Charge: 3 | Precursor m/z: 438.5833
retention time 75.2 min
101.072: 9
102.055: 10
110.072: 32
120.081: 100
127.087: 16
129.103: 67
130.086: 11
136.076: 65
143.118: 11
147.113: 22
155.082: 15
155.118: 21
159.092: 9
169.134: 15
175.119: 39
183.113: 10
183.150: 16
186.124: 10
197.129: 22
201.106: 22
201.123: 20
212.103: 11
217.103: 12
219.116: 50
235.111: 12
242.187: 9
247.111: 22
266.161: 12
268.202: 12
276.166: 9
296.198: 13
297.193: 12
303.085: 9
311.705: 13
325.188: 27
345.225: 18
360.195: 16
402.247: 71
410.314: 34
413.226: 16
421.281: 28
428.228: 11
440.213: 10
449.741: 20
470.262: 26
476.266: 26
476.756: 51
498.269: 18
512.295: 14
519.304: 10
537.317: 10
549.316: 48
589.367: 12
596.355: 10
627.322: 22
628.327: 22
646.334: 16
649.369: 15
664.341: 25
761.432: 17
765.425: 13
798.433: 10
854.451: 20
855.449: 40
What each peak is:
- 175.119: y(1) +R
- 345.225: y(3) +GI
- 402.247: y(4) +G
- 549.316: y(5) +F
- 664.341: y(6) +N[+0.9840]
- 266.161: b(2) +KH
- 537.317: b(5) +LGT
- 765.425: b(7) +LN[+0.9840]
- 519.304: b(5)-H2O
- 476.756: b(9)-NH3^2
- 110.072: immonium H
- 120.081: immonium F
Leading candidate: KHLGTLN[+0.9840]FGGIR
P(correct): 99%
Other contenders: nothing close
Formula: C59H96N18O16
Monoisotopic mass: 1312.7252 Da
Error: +2.2 ppm
Intensity explained: 30%
Cleavages seen: 7 of 11
Protein: V-type proton ATPase 116 kDa subunit a 1 (ATP6V0A1, Q93050)
Taxon: Homo sapiens
Observed mass: 1312.728 Da
Order taken from the database: K1-H2, L3-T5, G10-I11

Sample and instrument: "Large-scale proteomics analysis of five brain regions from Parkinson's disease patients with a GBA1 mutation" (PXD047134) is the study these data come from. Taxonomy: Homo sapiens. Sample details: material: brain tissue; clinical group: idiopathic Parkinson's disease. Digestion of the proteins employed trypsin. Instrument: Q Exactive HF (fragmentation by HCD).